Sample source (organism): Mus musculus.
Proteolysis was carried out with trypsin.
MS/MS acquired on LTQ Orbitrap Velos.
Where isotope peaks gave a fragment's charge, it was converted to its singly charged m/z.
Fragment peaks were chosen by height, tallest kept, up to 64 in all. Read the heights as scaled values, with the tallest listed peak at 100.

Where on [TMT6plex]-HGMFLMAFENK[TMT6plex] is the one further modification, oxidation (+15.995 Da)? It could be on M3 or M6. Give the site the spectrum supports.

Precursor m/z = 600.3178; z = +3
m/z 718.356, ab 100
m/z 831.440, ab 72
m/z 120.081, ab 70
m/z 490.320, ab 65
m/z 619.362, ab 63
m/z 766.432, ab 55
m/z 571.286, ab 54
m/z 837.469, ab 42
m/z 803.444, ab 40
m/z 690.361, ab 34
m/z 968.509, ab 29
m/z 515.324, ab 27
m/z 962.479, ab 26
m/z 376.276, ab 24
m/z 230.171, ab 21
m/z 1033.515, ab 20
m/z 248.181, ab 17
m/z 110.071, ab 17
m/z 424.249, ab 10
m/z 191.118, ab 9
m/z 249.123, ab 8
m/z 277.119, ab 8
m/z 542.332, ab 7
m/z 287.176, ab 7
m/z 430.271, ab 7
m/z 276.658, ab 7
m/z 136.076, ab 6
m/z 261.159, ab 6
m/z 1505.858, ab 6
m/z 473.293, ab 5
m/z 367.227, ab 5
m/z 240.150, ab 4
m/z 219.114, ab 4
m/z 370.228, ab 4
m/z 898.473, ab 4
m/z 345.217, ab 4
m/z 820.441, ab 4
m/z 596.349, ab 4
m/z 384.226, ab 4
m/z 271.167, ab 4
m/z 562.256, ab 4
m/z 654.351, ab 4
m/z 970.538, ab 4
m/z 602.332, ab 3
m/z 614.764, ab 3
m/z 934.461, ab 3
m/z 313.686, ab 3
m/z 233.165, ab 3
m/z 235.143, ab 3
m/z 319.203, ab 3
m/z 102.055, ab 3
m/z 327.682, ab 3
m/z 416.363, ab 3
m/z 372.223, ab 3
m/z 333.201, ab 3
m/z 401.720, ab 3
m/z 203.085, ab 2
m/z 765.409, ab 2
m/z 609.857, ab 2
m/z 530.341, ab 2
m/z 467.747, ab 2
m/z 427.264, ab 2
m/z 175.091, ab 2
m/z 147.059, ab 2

The modification is placed on M3, which gives [TMT6plex]-HGM[Oxidation]FLMAFENK[TMT6plex]. A fit to b3 at 571.286, b4 at 718.356 and b5 at 831.440 is obtained with M3 and not with M6.

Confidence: high
Interpreted peaks: 102.055 (imm. E), 110.071 (imm. H), 120.081 (imm. F), 175.091 (internal MA-CO), 191.118 (internal AF-CO), 203.085 (internal MA), 219.114 (internal AF), 230.171 (intact tag), 233.165 (internal FL-CO), 249.123 (internal FE-CO), 261.159 (internal FL), 277.119 (internal FE), 367.227 (b1), 376.276 (y1), 424.249 (b2), 473.293 (y2-NH3), 490.320 (y2), 571.286 (b3), 602.332 (y3-NH3), 619.362 (y3), 690.361 (a4), 718.356 (b4), 766.432 (y4), 803.444 (a5), 820.441 (y5-NH3), 831.440 (b5), 837.469 (y5), 962.479 (b6), 968.509 (y6), 1033.515 (b7)